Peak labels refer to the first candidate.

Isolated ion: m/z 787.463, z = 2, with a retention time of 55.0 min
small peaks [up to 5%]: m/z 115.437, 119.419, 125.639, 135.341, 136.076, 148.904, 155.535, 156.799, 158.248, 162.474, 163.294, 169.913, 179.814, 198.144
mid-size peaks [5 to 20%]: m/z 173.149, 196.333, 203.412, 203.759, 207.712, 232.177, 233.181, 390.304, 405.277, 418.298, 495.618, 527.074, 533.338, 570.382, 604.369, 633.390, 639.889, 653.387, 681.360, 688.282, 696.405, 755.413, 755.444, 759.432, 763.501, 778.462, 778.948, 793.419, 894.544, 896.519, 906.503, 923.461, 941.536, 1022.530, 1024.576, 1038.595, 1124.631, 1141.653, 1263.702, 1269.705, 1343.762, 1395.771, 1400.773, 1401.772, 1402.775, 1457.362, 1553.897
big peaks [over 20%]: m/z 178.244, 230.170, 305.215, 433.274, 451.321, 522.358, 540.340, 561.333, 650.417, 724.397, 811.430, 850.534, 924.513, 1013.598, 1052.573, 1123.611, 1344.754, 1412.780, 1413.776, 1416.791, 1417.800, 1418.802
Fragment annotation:
ion	m/z
y_1	451.32
y_2	522.36
y_3	650.42
y_4	763.50
y_5	850.53
y_6	1013.60
y_7	1141.65
b_1	433.27
b_2	561.33
b_3	724.40
b_4	811.43
b_5	924.51
b_6	1052.57
b_7	1123.61
y_3-NH3	633.39
y_7-NH3	1124.63
b_4-H2O	793.42
b_5-H2O	906.50
a_1	405.28
a_2	533.34
a_3	696.41
a_5	896.52
a_6	1024.58
precursor-H2O++	778.46
precursor-NH3++	778.95
imm(Y)	136.08
whole tag	305.22
Assignment: [+304.2071]-QQYSIQAK[+304.2071], probability 99%
PTMs: a TMTpro tag on the N-terminus and a TMTpro tag on K8; Molecular formula: C58[13C]14H118N14[15N]4O20; Calculated monoisotopic mass: 1572.9121 Da; Explained intensity: 49%; Bond coverage: 7 of 7; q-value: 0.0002; Protein match: Pleckstrin homology domain-containing family G member 3 (PLEKHG3, A1L390); Protein positions: 370-377; Stretches of unproven order: none

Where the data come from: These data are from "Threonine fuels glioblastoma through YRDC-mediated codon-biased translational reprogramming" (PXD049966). The sample was prepared from Homo sapiens. Cell pellets lysed in NP-40 buffer with protease and phosphatase inhibitors; 50 µg protein trypsin-digested, TMTpro labelled, fractionated, and analysed on an Orbitrap Fusion Lumos with MS2 acquisition. Conditions of this sample: strain: GSC456; material: glioblastoma stem cells; health: glioblastoma; fraction: 04. Proteins were subjected to digestion with trypsin. These are HCD spectra acquired on Orbitrap Fusion Lumos.